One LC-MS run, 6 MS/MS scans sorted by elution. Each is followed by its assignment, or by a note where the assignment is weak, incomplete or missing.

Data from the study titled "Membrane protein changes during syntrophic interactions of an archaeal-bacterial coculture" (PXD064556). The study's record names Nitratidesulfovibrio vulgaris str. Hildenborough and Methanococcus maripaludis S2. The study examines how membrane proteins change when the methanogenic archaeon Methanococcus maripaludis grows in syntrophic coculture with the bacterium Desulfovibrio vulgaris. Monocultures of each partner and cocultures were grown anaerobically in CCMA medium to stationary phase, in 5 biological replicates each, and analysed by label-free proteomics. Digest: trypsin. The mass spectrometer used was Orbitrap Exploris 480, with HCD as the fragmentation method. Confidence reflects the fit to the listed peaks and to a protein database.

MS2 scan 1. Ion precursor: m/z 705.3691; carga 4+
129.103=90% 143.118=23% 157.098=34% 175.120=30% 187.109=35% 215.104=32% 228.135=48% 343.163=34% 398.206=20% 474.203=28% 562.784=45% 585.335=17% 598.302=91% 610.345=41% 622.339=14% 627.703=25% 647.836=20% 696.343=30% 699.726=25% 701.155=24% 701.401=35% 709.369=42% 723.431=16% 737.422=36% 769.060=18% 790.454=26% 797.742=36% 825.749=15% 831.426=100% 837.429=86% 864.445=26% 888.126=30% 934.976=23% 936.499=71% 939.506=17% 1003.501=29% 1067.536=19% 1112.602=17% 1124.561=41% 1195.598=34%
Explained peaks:
- 175.120: y1 +R
- 696.343: y5
- 934.976: y16(2+)
- 1003.501: y17(2+) +H
- 797.742: y21(3+)
- 831.426: y22(3+) +T
- 864.445: y23(3+) +V
- 888.126: y24(3+) +A
- 157.098: b2 +GV
- 228.135: b3 +A
- 1124.561: y9-NH3
- 562.784: y9-NH3(2+)
- 129.103: a2
Potential peptides:
* GVAVTSANIHGTHFVEGFGIKDYKDR (prob. 90%)

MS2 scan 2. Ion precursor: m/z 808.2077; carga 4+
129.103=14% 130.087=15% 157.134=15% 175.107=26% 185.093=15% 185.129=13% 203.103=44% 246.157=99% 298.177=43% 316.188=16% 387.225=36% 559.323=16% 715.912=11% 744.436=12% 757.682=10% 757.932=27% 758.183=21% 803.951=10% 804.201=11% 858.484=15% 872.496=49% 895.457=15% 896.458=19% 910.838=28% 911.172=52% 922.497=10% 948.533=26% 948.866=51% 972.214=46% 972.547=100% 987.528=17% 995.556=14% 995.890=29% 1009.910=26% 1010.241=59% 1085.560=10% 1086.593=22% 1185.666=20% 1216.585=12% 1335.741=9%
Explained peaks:
- 246.157: y2 +AR
- 559.323: y5 +VVD
- 744.436: y7 +GK
- 858.484: y8 +N
- 987.528: y9 +E
- 1086.593: y10 +V
- 1185.666: y11 +V
- 872.496: y24(3+)
- 910.838: y25(3+) +D
- 948.533: y26(3+) +I
- 972.214: y27(3+) +A
- 1009.910: y28(3+) +I
- 757.682: y28(4+)
- 203.103: b2 +TT
- 316.188: b3 +I
- 387.225: b4 +A
- 995.556: b28(3+)
- 185.093: b2-H2O
- 298.177: b3-H2O
- 175.107: a2
- 803.951: prec-NH3(4+)
- 157.134: int(IA-CO)
- 185.129: int(IA)
- 757.932: y28(4+) M+1
- 758.183: y28(4+) M+2
- 804.201: prec-NH3(4+) M+1
- 911.172: y25(3+) M+1
- 948.866: y26(3+) M+1
- 972.547: y27(3+) M+1
- 995.890: b28(3+) M+1
- 1010.241: y28(3+) M+1
Potential peptides:
* TTIAIDPVTRIEGHLKAEVVVENGKVVDAR (prob. 90%)

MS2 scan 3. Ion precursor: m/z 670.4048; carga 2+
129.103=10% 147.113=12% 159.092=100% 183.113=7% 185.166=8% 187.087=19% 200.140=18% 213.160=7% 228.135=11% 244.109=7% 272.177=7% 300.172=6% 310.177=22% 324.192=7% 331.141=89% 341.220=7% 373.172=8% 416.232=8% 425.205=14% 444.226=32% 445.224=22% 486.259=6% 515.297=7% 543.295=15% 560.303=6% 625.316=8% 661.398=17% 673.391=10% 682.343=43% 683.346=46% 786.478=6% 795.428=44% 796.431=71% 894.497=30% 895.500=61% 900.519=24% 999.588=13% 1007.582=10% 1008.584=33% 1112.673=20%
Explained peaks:
- 147.113: y1 +K
- 560.303: y5
- 673.391: y6 +L
- 786.478: y7 +L
- 900.519: y8 +N
- 999.588: y9 +V
- 1112.673: y10 +L
- 228.135: b2 +QV
- 341.220: b3 +L
- 129.103: y1-H2O
- 324.192: b3-NH3
- 200.140: a2
- 661.398: prec-H2O(2+)
Potential peptides:
* QVLVNLLDNAIK (prob. 99%)
Probable second peptide in the scan: SGWLVIGSLDYK, 2+, precursor 669.36. Ions: y2 310.177, b3 331.141, y3 425.205, b4 444.226, b5 543.295, y6 682.343, y7 795.428, y8 894.497, y9 1007.582

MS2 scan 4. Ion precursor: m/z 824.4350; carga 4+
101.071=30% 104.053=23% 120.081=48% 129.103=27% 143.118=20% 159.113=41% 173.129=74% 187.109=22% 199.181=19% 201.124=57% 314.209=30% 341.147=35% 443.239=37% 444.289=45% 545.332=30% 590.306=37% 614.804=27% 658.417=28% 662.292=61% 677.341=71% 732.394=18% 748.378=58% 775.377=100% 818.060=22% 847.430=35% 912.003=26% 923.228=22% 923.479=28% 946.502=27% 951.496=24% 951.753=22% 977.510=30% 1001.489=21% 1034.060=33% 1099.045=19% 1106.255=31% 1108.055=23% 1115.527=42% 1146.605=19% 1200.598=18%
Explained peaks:
- 444.289: y4
- 545.332: y5 +T
- 658.417: y6 +I
- 912.003: y16(2+)
- 977.510: y17(2+) +M
- 1034.060: y18(2+) +L
- 662.292: b5
- 775.377: b6 +I
- 1001.489: b8 +PE
- 1115.527: b9 +N
- 614.804: b10(2+) +I
- 129.103: y1-H2O
- 341.147: int(PEN)
- 101.071: imm Q
- 104.053: imm M
- 120.081: imm F
Potential peptides:
* RFDNEIPENILMDANQKFYANLITPLSK (prob. 90%)

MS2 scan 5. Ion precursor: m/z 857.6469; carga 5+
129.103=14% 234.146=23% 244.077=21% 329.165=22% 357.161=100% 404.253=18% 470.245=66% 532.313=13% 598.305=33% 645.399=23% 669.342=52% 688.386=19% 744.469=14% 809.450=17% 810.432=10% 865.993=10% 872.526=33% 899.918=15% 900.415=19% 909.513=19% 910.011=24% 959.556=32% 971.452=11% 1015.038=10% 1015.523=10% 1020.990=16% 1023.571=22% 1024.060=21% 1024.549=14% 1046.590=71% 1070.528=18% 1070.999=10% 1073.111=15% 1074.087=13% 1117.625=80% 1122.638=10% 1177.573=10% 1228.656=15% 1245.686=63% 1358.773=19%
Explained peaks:
- 688.386: y12(2+)
- 809.450: y14(2+) +LE
- 865.993: y15(2+) +I
- 909.513: y16(2+) +S
- 1023.571: y18(2+) +DL
- 1073.111: y19(2+) +V
- 1122.638: y20(2+) +V
- 899.918: b16(2+)
- 1020.990: b18(2+) +LE
- 1070.528: b19(2+) +V
- 1177.573: b21(2+) +VD
- 1015.038: y18-NH3(2+)
- 900.415: b16(2+) M+1
- 910.011: y16(2+) M+1
Potential peptides:
* DYKDFDM(ox)NGNKVGIGQLEVVDLSILEPVKAGLYEEITR (prob. 60%)

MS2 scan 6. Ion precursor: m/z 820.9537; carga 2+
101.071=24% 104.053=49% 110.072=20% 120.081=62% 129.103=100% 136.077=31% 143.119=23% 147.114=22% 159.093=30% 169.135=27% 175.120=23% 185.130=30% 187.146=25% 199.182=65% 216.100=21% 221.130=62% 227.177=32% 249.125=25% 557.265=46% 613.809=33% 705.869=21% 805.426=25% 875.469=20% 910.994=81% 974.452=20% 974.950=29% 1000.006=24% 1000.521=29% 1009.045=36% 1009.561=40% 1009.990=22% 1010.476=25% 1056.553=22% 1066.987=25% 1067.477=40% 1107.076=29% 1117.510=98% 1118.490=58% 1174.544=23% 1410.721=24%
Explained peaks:
- 557.265: b9(2+)
- 613.809: b10(2+) +L
- 1410.721: b12 +LA
- 705.869: b12(2+)
- 101.071: imm Q
- 120.081: imm F
- 159.093: imm W
Potential peptides:
* (pyro)-QRFNGVWNQLLALV (prob. 60%)